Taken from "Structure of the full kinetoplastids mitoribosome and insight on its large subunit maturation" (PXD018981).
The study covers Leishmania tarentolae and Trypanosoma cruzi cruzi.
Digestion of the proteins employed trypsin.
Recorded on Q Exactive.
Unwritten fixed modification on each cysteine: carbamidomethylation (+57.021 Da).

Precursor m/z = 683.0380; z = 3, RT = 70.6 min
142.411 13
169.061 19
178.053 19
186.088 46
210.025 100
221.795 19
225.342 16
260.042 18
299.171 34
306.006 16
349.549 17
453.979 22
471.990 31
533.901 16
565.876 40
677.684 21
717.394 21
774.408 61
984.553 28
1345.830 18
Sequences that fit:
  ANIVKKM[Oxidation]DFPIGAAGNASVK - 90%
Calculated monoisotopic mass: 2046.0932 Da
Mass error: -0.5 ppm
Intensity explained: 37%
Bond coverage: 5 of 19
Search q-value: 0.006
From protein: Uncharacterized protein (C3747_29g1005c, A0A2V2X6F9)
Protein's organism: Trypanosoma cruzi
Measured neutral mass: 2046.092 Da
Residues the ladder does not order: A1-N2, V4-F9, P10-I11, A13-K20
Peak annotations: 169.061 = b2-NH3, 186.088 = b2, 299.171 = b3, 717.394 = y8, 774.408 = y9, 984.553 = y11